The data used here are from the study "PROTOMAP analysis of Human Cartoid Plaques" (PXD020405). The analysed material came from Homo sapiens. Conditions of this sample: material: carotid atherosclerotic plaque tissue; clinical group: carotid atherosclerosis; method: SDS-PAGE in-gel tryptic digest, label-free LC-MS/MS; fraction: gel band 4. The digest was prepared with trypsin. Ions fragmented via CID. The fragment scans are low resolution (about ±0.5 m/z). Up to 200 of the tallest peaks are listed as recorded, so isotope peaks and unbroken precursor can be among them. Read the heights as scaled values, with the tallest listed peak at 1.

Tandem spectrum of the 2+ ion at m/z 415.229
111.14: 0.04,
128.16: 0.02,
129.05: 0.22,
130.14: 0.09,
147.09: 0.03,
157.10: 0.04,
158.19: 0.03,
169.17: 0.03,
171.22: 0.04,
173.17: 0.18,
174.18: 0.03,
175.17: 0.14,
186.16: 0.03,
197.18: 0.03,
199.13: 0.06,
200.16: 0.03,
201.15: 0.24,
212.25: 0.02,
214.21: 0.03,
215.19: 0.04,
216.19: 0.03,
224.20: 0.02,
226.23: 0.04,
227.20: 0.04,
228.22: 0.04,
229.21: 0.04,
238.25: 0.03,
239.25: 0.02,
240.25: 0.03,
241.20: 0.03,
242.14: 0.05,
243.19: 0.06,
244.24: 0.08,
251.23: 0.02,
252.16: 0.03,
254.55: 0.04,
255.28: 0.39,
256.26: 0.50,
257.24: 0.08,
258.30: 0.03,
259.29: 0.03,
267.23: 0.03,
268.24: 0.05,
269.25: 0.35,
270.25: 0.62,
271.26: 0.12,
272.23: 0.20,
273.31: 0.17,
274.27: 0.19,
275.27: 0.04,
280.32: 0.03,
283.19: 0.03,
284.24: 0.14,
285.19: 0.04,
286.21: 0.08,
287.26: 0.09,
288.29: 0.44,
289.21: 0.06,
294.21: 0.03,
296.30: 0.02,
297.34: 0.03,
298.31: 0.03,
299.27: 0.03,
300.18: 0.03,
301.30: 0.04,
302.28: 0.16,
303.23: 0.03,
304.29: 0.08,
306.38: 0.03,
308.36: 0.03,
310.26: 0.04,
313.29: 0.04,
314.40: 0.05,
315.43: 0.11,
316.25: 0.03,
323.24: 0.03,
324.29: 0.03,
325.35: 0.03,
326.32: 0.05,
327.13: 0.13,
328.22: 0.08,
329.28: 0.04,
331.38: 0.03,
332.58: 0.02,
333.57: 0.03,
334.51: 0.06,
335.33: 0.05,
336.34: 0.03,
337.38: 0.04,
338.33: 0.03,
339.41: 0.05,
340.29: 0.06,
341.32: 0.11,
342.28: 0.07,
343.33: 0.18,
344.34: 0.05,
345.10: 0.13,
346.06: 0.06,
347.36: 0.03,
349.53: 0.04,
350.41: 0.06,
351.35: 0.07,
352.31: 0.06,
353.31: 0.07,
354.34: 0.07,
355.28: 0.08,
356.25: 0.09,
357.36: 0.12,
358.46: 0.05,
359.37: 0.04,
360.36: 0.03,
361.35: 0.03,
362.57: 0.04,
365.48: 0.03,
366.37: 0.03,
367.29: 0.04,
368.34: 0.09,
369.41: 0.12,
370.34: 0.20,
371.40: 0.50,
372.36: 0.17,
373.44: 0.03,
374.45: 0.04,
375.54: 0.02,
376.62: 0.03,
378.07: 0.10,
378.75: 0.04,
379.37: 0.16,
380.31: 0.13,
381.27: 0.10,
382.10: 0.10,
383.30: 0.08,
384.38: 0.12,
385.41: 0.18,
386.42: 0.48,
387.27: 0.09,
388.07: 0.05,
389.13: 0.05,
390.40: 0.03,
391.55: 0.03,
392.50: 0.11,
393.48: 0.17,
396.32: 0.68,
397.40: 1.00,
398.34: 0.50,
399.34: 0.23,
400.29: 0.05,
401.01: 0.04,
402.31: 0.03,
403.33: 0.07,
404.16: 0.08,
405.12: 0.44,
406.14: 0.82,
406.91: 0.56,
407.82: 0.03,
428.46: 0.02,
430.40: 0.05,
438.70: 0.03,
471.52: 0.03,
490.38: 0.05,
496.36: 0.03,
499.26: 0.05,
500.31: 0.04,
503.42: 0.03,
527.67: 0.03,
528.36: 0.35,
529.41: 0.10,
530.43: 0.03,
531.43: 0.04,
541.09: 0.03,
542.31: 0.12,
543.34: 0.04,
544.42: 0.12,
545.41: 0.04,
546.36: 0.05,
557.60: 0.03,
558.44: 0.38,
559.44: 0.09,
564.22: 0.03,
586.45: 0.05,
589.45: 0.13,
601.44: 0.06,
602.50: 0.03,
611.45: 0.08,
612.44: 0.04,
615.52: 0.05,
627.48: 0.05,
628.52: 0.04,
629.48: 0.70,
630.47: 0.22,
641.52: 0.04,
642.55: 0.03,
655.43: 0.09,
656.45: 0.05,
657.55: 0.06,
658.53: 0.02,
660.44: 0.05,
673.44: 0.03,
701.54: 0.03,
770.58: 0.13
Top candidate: VTAASGAPR
Confidence: 95%
Theoretical neutral mass: 828.4454 Da | Cleavages seen: 3 of 8 | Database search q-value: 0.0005 | Precursor neutral mass: 828.443 Da
What each peak is: a2 = 173.17 | y1 = 175.17 | b2 = 201.15 | y2 or b3 = 272.23 | y3 or b4 = 343.33 | parent-H2O^2 = 406.14 | y6 = 558.44 | y6 M+1 = 559.44 | y7-H2O = 611.45 | y7 = 629.48 | y7 M+1 = 630.47 | b8 = 655.43